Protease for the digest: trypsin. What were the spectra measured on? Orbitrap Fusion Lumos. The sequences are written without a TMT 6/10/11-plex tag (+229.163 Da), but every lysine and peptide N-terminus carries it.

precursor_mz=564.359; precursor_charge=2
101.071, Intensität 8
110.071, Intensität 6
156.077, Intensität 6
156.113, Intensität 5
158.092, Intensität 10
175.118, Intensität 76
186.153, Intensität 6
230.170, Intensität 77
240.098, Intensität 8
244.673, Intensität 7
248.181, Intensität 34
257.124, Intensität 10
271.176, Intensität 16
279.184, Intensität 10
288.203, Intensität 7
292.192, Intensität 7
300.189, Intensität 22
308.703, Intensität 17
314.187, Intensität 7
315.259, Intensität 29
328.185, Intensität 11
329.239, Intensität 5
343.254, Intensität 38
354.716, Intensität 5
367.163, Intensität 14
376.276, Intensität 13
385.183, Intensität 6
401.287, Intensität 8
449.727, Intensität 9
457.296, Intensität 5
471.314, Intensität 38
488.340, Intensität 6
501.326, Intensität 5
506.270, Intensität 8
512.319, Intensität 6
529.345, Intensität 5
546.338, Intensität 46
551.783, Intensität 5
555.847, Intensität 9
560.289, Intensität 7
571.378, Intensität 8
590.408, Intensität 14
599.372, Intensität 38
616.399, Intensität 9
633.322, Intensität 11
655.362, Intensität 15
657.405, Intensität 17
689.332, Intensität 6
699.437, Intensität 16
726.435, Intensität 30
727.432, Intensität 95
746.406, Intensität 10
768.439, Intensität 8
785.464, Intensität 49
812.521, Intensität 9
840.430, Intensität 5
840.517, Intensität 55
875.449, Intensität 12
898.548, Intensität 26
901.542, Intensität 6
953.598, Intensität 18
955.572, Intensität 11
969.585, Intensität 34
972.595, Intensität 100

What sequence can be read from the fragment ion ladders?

Neutral mass 1126.703 Da (precursor m/z 564.359, 2+).

The y ladder begins at 19.018 (water plus a proton) and is read from the C-terminus:
y1 175.118: +156.100 = R
y2 288.203: +113.085 = L/I
y3 401.287: +113.084 = L/I
y4 529.345: +128.058 = Q
y5 657.405: +128.060 = Q
y6 785.464: +128.059 = Q
Subtracting the last y ion from MH+: 342.25 = L/I with the terminal +229.16

From the N-terminus, the b series, with one proton (1.007) as its origin:
b1 343.254: +342.247 = L/I with the terminal +229.16
b2 471.314: +128.060 = Q
b3 599.372: +128.058 = Q
b4 727.432: +128.060 = Q
b5 840.517: +113.085 = L/I
b6 953.598: +113.081 = L/I
From: last b ion; to: whole peptide (MH+ - H2O); difference: 156.10 = R

Spectrum assigned to IQQQIIR (calc. 1126.703 Da). The mass differences alone cannot distinguish L from I.

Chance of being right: 0.99
Ion assignments: 727.432 [b4], 230.170 [whole tag], 175.118 [y1], 840.517 [b5], 785.464 [y6], 343.254 [b1], 599.372 [b3], 471.314 [b2], 315.259 [a1], 953.598 [b6], 657.405 [y5], 271.176 [y2-NH3], 699.437 [a4], 257.124 [internal QQ], 158.092 [y1-NH3], 812.521 [a5], 555.847 [p-NH3(2+)], 401.287 [y3], 768.439 [y6-NH3], 101.071 [Imm-Q], 571.378 [a3], 288.203 [y2], 512.319 [y4-NH3], 385.183 [internal QQQ], 529.345 [y4]